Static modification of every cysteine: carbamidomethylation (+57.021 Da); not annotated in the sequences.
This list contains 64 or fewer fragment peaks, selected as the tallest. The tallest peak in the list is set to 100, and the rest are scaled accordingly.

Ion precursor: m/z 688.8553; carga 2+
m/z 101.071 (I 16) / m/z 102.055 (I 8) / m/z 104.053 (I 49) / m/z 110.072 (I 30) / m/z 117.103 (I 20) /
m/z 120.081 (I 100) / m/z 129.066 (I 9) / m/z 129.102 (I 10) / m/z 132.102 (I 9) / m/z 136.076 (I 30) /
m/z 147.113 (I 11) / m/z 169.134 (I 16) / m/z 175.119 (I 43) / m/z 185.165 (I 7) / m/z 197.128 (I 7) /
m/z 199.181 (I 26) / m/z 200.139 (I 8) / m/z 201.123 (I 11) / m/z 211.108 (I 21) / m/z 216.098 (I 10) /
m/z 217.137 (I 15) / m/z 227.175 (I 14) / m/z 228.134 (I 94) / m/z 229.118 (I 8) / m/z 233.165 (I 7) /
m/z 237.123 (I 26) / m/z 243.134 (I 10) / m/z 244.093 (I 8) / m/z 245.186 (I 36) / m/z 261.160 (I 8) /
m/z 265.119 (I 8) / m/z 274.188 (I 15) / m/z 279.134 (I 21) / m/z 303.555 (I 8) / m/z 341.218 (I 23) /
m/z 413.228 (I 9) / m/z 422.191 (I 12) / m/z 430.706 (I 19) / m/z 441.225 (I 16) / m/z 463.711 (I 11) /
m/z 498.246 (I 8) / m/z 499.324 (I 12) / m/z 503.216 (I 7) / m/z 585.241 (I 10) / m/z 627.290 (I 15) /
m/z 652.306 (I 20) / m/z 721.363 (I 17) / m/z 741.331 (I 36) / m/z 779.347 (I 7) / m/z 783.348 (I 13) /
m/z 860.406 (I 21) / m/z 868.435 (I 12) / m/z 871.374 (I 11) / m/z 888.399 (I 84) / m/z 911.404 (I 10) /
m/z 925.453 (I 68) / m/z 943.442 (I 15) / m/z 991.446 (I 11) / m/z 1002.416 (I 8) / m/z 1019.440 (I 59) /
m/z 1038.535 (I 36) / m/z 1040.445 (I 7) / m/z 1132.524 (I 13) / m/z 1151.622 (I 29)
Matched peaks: imm(E) 102.06; imm(M) 104.05; imm(H) 110.07; imm(F) 120.08; y1+ 132.10; y2-H2O+ 227.18; y2+ 245.19; a4+ 413.23; b4+ 441.23; b5+ 498.25; b6+ 627.29; b7+ 741.33; a8+ 860.41; b8-NH3+ 871.37; b8+ 888.40; a9+ 991.45; b9-NH3+ 1002.42; b9+ 1019.44; b10+ 1132.52
Best hit: FGVHGENFMILL (99%)
Monoisotopic mass: 1375.6958 Da | Precursor error: +0.1 ppm | Matched intensity: 40% | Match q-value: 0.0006 | Protein: Small ribosomal subunit protein uS4 (rpsD, P66562) | Protein positions: 79-90 | Neutral mass: 1375.696 Da | Order taken from the database: F1-H4

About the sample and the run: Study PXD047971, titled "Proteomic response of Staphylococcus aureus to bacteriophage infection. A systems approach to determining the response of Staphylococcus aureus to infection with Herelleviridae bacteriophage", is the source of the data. The sample was taken from Staphylococcus aureus. Sample details: strain: SA191REV (sequence type 239); material: cells; medium: LB. Digest: trypsin. For these measurements the instrument was Q Exactive HF.